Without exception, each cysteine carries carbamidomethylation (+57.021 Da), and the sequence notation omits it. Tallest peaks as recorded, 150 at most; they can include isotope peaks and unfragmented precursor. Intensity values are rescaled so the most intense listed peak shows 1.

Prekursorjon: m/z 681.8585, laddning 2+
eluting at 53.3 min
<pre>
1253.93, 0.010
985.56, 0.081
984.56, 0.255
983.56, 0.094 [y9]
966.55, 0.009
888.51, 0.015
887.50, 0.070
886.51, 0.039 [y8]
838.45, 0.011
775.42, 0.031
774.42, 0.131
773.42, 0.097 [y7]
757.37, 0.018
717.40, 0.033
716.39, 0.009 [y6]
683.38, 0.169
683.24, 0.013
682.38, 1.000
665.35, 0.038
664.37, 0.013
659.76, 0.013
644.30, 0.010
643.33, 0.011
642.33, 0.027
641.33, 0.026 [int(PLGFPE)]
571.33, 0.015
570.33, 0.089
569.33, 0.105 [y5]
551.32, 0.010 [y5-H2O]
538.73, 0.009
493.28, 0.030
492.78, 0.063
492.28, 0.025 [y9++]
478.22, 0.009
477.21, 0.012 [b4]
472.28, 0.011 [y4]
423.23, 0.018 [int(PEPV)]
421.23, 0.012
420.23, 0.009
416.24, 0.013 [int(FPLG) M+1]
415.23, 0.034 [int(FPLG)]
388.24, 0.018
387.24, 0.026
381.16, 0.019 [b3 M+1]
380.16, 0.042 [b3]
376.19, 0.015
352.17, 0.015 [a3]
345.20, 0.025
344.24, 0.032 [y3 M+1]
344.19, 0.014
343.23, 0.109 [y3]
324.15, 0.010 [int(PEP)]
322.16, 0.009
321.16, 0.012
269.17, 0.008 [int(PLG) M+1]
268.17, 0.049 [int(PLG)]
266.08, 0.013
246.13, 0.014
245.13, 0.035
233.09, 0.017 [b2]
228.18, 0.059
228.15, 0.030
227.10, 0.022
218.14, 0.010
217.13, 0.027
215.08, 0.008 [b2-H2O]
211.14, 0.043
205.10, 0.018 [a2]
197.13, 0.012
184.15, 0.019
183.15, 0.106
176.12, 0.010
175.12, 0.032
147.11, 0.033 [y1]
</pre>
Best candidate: [Formyl]-GFFPLGFPEPVK 0.85
Molecular formula: C69H95N13O16
Precursor error: +0.3 ppm
Bond coverage: 9 of 11
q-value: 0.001
Neutral mass: 1361.702 Da

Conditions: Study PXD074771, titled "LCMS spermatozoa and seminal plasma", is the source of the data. Sampled organism(s): Equus caballus. Sample details: material: seminal plasma. The proteins underwent trypsin digestion. Setup: Q Exactive HF, HCD.